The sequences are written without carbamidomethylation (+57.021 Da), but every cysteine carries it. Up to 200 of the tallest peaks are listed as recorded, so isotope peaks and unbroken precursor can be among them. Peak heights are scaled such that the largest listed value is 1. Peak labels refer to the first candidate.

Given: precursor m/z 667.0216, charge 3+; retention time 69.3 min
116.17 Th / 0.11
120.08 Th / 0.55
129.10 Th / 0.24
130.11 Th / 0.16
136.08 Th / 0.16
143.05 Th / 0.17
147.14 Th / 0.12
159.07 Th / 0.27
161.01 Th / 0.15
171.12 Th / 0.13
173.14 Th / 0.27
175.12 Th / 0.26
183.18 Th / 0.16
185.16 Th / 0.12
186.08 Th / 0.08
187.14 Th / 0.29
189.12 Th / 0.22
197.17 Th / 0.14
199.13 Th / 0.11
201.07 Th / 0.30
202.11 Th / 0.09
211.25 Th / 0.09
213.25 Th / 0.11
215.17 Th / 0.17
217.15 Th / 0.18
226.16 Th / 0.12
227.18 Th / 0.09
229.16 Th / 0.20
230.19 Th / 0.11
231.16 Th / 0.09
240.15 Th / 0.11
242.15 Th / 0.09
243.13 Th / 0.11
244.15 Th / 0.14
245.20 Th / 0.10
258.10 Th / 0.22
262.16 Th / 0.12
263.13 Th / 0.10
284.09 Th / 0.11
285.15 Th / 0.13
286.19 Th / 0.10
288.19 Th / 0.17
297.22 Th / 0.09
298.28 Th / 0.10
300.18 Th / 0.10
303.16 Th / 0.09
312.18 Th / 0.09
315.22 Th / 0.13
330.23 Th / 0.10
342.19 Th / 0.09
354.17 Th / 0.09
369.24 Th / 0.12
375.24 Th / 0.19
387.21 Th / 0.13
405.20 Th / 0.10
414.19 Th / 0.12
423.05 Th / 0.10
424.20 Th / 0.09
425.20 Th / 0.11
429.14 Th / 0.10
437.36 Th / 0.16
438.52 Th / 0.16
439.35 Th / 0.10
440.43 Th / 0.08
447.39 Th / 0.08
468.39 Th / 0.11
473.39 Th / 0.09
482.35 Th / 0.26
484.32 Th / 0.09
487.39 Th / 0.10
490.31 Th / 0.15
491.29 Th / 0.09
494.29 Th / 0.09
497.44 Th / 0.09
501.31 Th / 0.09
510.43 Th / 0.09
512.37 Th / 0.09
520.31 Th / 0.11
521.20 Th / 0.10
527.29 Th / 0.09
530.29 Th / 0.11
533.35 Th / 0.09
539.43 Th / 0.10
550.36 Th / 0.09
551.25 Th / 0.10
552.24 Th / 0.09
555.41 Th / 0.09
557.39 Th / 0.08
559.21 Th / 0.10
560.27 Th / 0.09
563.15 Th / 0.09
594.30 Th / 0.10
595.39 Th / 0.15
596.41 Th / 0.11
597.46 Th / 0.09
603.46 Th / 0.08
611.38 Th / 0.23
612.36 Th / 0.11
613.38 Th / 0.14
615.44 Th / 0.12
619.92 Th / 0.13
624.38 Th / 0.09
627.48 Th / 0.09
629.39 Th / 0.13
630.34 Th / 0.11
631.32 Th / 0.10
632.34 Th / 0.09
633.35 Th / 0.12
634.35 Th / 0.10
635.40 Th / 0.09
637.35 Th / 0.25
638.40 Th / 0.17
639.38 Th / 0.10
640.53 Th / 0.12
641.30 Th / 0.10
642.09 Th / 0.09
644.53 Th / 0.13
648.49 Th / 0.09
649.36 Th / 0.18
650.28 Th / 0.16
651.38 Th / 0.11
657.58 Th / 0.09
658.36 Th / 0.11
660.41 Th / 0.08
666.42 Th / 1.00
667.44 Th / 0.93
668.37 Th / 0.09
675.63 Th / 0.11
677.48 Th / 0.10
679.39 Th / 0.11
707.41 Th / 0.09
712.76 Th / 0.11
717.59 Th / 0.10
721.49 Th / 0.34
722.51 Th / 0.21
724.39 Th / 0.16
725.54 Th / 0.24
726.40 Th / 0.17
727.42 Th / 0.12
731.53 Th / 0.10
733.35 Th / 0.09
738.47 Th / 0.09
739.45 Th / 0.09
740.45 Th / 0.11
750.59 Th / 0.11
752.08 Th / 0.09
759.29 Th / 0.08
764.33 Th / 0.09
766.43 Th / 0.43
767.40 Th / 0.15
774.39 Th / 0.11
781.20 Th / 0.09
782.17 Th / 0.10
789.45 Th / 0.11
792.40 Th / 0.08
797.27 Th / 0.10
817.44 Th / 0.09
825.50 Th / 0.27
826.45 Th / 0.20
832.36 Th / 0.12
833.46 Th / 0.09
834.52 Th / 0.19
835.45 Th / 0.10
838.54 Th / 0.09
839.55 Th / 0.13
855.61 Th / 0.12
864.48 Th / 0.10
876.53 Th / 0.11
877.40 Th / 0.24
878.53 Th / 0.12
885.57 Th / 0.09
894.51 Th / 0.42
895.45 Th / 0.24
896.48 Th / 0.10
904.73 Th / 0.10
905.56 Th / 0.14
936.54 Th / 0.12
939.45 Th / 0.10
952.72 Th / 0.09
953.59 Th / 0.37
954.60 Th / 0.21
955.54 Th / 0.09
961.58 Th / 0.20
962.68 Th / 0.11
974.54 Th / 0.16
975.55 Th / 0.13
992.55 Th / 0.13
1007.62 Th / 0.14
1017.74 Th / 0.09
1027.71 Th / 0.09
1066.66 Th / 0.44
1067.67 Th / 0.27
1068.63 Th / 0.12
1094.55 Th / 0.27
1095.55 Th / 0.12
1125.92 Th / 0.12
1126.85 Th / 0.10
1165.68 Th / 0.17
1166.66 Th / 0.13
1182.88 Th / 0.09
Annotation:
  175.12 y1 +R
  262.16 y2 +S
  375.24 y3 +I
  490.31 y4 +D
  637.35 y5 +F
  766.43 y6 +E
  894.51 y7 +Q
  1007.62 y8 +L
  1094.55 y9 +S
  1165.68 y10 +A
  725.54 y13 2+ +GNL
  782.17 y14 2+ +I
  211.25 b2 +LP
  437.36 b4 +PE
  550.36 b5 +I
  721.49 b7 +GN
  834.52 b8 +L
  905.56 b9 +A
  992.55 b10 +S
  183.18 a2
  120.08 imm. F
  722.51 b7 13C
  767.40 y6 13C
  835.45 b8 13C
  895.45 y7 13C
  1095.55 y9 13C
  1166.66 y10 13C
Putative peptide: LPPEIGNLASLQEFDISR
Assignment confidence: 0.99
Modified residues: none
Theoretical neutral mass: 1998.0422 Da
Error: +0.4 ppm
Share of listed intensity explained: 19%
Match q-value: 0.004
Organism: Exaiptasia diaphana
Neutral mass: 1998.043 Da

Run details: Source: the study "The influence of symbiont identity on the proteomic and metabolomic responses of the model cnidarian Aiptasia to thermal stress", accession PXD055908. Sample: Exaiptasia diaphana. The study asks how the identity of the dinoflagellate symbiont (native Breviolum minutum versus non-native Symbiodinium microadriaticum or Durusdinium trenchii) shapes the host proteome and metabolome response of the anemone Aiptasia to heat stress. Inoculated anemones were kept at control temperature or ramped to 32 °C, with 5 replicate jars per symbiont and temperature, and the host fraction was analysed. Experimental condition: material: host tissue fraction (symbionts removed). enzyme=trypsin. The mass spectrometer used was Orbitrap Fusion Lumos, with HCD as the fragmentation method. Fragments were measured at unit resolution, so match them within 0.5 m/z.